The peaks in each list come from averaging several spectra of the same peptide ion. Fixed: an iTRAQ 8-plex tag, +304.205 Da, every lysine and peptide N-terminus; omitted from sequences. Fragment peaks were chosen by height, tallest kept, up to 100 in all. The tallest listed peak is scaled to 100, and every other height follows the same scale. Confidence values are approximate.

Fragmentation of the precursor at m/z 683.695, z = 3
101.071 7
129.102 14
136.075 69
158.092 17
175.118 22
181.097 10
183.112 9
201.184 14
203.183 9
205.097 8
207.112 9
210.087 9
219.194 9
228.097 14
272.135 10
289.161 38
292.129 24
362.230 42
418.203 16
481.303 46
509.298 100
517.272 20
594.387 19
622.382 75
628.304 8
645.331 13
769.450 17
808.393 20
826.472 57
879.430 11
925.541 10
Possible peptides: {"GFIFGVASSAYQVEGGR": "very strong"}
Modified residues: only the fixed ones | Chemical formula: C86[13C]7H141N24[15N]O27 | Backbone bonds with an ion: 13 of 16 | Protein match: Myrosinase 1 (TGG1, P37702) | Residues whose order the peaks leave open: A7-S9
Peak annotations:
175.118	y1
289.161	y3
418.203	y4
517.272	y5
645.331	y6
808.393	y7
879.430	y8
362.230	b1
509.298	b2
622.382	b3
769.450	b4
826.472	b5
925.541	b6
158.092	y1-NH3
272.135	y3-NH3
628.304	y6-NH3
481.303	a2
594.387	a3
205.097	internal FG
292.129	internal YQ
101.071	imm(Q)
136.075	imm(Y)

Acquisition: Origin (species): Arabidopsis thaliana. These are HCD spectra.